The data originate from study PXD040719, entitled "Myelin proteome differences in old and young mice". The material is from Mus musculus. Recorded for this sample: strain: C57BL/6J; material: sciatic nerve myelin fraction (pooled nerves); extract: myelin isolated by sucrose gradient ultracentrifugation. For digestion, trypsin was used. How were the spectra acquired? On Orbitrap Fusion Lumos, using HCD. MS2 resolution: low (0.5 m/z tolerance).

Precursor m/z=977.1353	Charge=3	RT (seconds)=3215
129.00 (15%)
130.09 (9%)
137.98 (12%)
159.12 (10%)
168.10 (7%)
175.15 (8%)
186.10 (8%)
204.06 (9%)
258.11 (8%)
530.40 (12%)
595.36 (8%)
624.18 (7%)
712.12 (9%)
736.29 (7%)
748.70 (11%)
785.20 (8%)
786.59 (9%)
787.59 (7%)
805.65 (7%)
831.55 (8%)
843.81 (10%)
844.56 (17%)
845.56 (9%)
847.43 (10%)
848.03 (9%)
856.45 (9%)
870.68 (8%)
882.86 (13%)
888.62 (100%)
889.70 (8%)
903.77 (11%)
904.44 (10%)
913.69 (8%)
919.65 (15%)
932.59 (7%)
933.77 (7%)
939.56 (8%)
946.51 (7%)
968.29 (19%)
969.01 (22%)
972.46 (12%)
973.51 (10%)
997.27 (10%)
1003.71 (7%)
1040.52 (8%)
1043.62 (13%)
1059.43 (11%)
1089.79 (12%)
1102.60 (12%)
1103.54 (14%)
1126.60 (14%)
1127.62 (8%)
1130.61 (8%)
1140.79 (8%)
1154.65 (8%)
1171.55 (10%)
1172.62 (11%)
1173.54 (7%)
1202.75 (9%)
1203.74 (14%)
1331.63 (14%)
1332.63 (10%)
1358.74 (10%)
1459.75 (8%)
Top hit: HHQEEVGELLGQIQGCGAAQAQAQAEAR
Probability correct: 90%
Other contenders: none
Modifications: none; Chemical formula: C120H193N41O43S; Intensity explained: 22%; Cleavages seen: 10 of 27; Protein: Neurofilament heavy polypeptide (Nefh, P19246); Species: Mus musculus; Measured neutral mass: 2928.384 Da; Residues the ladder does not order: Q3-E8, G11-I13, G15-C16, G17-A19, A21-A27
Marked peaks:
137.98: b2++
175.15: y1
530.40: b9++
844.56: y8
845.56: y8 iso1
946.51: b8
972.46: y9
1043.62: y10 or b20++
1059.43: b9
1171.55: y12
1172.62: b10
1173.54: b10 iso1
1331.63: y14
1332.63: y14 iso1
1459.75: y15